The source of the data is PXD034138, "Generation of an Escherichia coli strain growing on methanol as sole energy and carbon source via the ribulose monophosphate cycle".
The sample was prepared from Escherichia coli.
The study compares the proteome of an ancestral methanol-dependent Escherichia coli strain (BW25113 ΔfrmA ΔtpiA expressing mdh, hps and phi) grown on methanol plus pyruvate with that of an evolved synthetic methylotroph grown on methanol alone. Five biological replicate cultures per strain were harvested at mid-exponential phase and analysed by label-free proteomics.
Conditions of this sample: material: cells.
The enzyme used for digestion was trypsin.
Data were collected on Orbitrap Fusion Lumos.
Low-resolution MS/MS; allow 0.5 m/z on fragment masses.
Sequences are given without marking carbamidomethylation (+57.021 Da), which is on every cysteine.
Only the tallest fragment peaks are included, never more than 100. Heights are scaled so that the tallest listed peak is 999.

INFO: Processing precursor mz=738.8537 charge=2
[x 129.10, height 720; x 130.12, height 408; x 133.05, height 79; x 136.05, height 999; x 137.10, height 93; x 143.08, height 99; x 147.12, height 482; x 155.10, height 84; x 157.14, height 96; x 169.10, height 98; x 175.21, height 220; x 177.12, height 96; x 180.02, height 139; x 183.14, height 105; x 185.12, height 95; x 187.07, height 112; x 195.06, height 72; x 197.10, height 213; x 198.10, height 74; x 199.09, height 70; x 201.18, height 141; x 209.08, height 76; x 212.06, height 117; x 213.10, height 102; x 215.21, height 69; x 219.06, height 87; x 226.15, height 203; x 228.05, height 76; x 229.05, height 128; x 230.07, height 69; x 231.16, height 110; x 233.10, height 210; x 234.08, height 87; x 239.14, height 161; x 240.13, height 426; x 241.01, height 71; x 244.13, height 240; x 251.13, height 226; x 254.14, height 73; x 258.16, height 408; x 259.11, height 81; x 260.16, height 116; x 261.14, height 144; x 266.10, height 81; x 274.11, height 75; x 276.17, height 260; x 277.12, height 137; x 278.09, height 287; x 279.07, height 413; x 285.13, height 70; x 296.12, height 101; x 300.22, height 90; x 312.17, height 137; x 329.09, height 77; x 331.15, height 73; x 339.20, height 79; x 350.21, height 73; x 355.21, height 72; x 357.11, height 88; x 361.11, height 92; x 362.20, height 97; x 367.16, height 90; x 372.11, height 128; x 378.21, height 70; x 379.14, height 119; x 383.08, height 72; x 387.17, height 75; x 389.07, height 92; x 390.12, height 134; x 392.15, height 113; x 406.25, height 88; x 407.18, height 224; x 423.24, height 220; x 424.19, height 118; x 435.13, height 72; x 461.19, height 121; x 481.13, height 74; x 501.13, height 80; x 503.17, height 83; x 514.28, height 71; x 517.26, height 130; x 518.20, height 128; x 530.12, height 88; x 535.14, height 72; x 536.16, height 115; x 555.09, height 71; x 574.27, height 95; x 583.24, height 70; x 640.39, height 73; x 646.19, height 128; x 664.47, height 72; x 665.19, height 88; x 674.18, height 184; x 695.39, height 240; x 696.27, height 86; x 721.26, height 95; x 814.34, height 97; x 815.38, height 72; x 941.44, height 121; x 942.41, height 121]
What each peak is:
147.12 y1
276.17 y2
423.24 y3
814.34 y6
942.41 y7
279.07 b2
407.18 b3
535.14 b4
941.44 b7
129.10 y1-H2O
258.16 y2-H2O
406.25 y3-NH3
261.14 b2-H2O
389.07 b3-H2O
390.12 b3-NH3
517.26 b4-H2O
251.13 a2
379.14 a3
Candidates:
1. YDQQKYDIFEK [almost certain]
Theoretical neutral mass: 1475.6933 Da | Precursor mass error: -0.3 ppm | Explained intensity: 29% | Bond coverage: 8 of 10 | From protein: Ribonucleoside-diphosphate reductase 1 subunit beta (nrdB, P69925) | Observed mass: 1475.693 Da